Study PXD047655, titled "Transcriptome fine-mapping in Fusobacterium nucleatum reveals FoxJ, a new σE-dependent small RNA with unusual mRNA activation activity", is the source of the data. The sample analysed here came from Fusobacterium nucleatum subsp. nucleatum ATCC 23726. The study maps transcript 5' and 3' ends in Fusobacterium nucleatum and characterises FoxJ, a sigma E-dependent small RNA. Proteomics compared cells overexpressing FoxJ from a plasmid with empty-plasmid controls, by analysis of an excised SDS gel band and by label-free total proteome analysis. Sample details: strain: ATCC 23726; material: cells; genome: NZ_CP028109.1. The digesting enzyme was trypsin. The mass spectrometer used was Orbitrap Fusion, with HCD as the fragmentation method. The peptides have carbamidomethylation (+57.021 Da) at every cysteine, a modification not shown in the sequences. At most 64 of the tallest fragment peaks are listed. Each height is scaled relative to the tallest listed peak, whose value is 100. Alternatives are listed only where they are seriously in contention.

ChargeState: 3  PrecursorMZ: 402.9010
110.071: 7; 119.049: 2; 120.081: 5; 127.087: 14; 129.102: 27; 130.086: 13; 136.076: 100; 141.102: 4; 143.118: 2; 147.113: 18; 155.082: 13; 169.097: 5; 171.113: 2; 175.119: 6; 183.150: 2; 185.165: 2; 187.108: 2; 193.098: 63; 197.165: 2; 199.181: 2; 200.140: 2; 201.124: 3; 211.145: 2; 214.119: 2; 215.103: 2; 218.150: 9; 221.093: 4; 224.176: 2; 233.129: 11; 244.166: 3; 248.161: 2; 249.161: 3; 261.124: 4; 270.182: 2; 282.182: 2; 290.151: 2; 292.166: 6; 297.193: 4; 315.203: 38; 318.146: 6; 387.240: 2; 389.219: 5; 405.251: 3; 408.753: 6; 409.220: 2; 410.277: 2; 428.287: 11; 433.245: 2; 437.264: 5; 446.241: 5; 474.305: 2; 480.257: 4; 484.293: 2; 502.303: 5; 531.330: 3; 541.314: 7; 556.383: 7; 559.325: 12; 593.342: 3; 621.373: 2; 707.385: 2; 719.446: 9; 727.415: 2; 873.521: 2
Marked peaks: y(1) +K (147.11); y(2) +A (218.15); y(3) +P (315.20); y(4) +L (428.29); y(5) +K (556.38); y(6) +Y (719.45); y(7)^2 +P (408.75); y(8) +G (873.52); y(8)^2 (437.26); b(2) +GY (221.09); y(1)-18 (129.10); y(1)-17 (130.09); y(2)-18 (200.14); y(2)-17 (201.12); y(3)-18 (297.19); y(4)-18 (410.28); y(5)-17^2 (270.18); a(2) (193.10); int. GP-28 (127.09); int. PA-28 (141.10); int. IG-28 (143.12); int. GP (155.08); int. PA (169.10); int. IG (171.11); int. LP-28 (183.15); int. LP (211.15); int. PY-28 (233.13); int. PY (261.12); int. LPA (282.18); int. YK (292.17); int. GPY (318.15); int. PYK (389.22); int. YKL (405.25); int. GPYK (446.24); int. PYKL (502.30); Y immonium (136.08)
ID: GYIGPYKLPAK
Probability: 99%
Calculated mass: 1205.6808 Da | Mass error: +0.3 ppm | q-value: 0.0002 | Protein match: Proline--tRNA ligase (proS, Q8RIE2) | Location: 331-341 | Neutral mass: 1205.681 Da | Stretches of unproven order: G1-Y2